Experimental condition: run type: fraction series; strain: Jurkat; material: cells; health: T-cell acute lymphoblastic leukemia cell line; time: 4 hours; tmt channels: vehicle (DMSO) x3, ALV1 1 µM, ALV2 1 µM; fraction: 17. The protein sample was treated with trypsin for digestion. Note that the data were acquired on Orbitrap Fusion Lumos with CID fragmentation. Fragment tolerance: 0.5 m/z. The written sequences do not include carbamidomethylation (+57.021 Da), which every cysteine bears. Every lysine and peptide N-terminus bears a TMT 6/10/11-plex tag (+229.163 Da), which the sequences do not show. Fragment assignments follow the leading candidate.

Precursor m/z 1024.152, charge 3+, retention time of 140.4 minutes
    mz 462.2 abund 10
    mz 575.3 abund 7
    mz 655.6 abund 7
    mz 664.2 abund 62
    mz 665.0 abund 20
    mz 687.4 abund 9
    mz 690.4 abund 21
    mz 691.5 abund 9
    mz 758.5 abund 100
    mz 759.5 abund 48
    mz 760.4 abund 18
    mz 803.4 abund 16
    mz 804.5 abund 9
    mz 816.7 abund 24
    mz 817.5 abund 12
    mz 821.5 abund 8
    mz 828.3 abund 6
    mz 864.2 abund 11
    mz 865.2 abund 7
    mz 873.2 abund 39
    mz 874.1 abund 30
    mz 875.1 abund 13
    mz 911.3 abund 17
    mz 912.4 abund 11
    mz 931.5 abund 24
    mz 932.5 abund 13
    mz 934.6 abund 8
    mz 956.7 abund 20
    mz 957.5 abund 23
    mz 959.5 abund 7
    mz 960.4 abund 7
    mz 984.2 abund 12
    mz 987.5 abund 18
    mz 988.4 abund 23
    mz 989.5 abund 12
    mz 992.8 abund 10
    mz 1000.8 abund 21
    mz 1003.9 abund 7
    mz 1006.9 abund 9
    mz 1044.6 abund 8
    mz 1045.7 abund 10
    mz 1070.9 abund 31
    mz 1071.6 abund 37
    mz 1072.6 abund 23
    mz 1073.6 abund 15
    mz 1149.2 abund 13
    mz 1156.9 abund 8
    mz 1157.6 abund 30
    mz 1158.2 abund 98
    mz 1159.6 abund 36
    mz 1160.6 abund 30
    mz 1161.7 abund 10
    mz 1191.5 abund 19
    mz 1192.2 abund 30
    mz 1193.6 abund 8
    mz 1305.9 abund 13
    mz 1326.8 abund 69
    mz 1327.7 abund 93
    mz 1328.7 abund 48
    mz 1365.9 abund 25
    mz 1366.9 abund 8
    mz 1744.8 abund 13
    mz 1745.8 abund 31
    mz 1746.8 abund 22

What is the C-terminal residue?
Arginine (R)

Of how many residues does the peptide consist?
It contains 28 residues.

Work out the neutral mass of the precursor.
Result 3069.434 Da; calc: (m/z − 1.00728) × 3.

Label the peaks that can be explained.
462.2	y4
575.3	y5 +I
690.4	y6 +D
803.4	y7 +L
931.5	y8 +Q
1044.6	y9 +I
1326.8	y12 +PAN
664.2	y12(2+)
828.3	y16(2+)
956.7	y18(2+) +PC
1156.9	y22(2+)
687.4	b5
758.5	b6 +A
1159.6	b10
816.7	b15(2+)
1744.8	b16 +L
873.2	b16(2+)
1070.9	b20(2+)
1191.5	b22(2+) +QL
864.2	b16-H2O(2+)
691.5	y6 isotope
759.5	b6 isotope
804.5	y7 isotope
932.5	y8 isotope
1160.6	b10 isotope

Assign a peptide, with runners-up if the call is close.
APSDSAPGCSPCTGGLPANIQLDIDGDR (firm)

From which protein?
Ras GTPase-activating protein 3 (RASA3, Q14644), residues 701 to 728.